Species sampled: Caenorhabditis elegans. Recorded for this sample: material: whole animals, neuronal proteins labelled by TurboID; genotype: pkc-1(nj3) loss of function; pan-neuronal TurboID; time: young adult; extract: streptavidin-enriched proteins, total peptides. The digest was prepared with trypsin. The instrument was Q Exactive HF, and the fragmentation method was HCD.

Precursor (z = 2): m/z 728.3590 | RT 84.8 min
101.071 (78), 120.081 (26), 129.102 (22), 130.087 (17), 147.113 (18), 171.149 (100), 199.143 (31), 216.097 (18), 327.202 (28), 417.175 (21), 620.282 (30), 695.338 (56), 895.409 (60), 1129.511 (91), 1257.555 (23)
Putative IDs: {"VVQSFAETGQFDK": 0.90}
Modified residues: none
Theoretical neutral mass: 1454.7042 Da
Precursor error: -0.5 ppm
Explained intensity: 97%
Bond coverage: 5 of 12
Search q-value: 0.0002
Observed mass: 1454.703 Da
Order not fixed by the main ion series: S4-F5, A6-E7, T8-D12
What each peak is:
101.071 → immonium Q
120.081 → immonium F
129.102 → y1-H2O+
130.087 → y1-NH3+
147.113 → y1+
171.149 → a2+
199.143 → b2+
216.097 → internal-QS
327.202 → b3+
620.282 → y11-H2O++
695.338 → y6+
895.409 → y8+
1129.511 → y10+
1257.555 → y11+